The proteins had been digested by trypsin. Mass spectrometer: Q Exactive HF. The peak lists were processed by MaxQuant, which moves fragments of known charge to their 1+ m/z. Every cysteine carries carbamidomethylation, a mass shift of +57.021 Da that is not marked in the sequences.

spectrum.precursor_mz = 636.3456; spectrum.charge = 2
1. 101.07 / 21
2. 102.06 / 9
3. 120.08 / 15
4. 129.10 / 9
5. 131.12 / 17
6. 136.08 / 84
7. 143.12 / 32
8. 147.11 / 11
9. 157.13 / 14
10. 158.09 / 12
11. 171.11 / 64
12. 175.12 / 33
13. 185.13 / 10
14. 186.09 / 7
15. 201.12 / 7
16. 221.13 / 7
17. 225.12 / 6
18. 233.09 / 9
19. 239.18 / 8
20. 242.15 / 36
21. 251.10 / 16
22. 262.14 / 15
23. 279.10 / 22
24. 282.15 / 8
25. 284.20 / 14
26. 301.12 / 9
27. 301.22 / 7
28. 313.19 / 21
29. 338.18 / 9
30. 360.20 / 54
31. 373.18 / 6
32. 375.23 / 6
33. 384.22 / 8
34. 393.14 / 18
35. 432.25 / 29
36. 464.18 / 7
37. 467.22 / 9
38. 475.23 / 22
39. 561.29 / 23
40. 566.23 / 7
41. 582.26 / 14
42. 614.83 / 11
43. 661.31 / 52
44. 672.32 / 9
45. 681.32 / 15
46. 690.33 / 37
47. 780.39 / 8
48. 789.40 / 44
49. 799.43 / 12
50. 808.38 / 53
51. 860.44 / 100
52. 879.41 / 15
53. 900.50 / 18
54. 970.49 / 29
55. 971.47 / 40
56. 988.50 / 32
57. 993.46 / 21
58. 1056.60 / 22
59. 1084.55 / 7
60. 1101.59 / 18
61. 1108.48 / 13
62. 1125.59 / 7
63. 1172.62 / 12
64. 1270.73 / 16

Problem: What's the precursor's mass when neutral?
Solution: The calculation (m/z − 1.00728) × 2 returns 1270.677 Da.

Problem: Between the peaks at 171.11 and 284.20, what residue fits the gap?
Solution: They sit 113.09 apart, and that matches leucine or isoleucine (L/I) (residue mass 113.08).

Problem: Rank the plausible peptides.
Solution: VALQAVEEGLDK
Confidence: confident, 99%

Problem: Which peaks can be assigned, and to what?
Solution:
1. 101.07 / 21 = imm. Q
2. 102.06 / 9 = imm. E
3. 120.08 / 15 = ?
4. 129.10 / 9 = y_1-H2O
5. 131.12 / 17 = ?
6. 136.08 / 84 = ?
7. 143.12 / 32 = a_2
8. 147.11 / 11 = y_1
9. 157.13 / 14 = internal AL-CO
10. 158.09 / 12 = ?
11. 171.11 / 64 = b_2
12. 175.12 / 33 = ?
13. 185.13 / 10 = internal AL
14. 186.09 / 7 = ?
15. 201.12 / 7 = ?
16. 221.13 / 7 = ?
17. 225.12 / 6 = ?
18. 233.09 / 9 = ?
19. 239.18 / 8 = ?
20. 242.15 / 36 = internal LQ
21. 251.10 / 16 = ?
22. 262.14 / 15 = y_2
23. 279.10 / 22 = ?
24. 282.15 / 8 = ?
25. 284.20 / 14 = b_3
26. 301.12 / 9 = ?
27. 301.22 / 7 = ?
28. 313.19 / 21 = internal ALQ
29. 338.18 / 9 = ?
30. 360.20 / 54 = ?
31. 373.18 / 6 = ?
32. 375.23 / 6 = y_3
33. 384.22 / 8 = internal ALQA
34. 393.14 / 18 = ?
35. 432.25 / 29 = y_4
36. 464.18 / 7 = ?
37. 467.22 / 9 = ?
38. 475.23 / 22 = ?
39. 561.29 / 23 = y_5
40. 566.23 / 7 = ?
41. 582.26 / 14 = ?
42. 614.83 / 11 = ?
43. 661.31 / 52 = ?
44. 672.32 / 9 = y_6-H2O
45. 681.32 / 15 = ?
46. 690.33 / 37 = y_6
47. 780.39 / 8 = ?
48. 789.40 / 44 = y_7
49. 799.43 / 12 = ?
50. 808.38 / 53 = ?
51. 860.44 / 100 = y_8
52. 879.41 / 15 = ?
53. 900.50 / 18 = ?
54. 970.49 / 29 = y_9-H2O
55. 971.47 / 40 = y_9-NH3
56. 988.50 / 32 = y_9
57. 993.46 / 21 = ?
58. 1056.60 / 22 = ?
59. 1084.55 / 7 = y_10-NH3
60. 1101.59 / 18 = y_10
61. 1108.48 / 13 = ?
62. 1125.59 / 7 = b_11
63. 1172.62 / 12 = y_11
64. 1270.73 / 16 = ?

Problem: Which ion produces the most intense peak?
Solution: The identity of the m/z 860.44 peak is y_8: the last 8 residues (AVEEGLDK), charge 1+.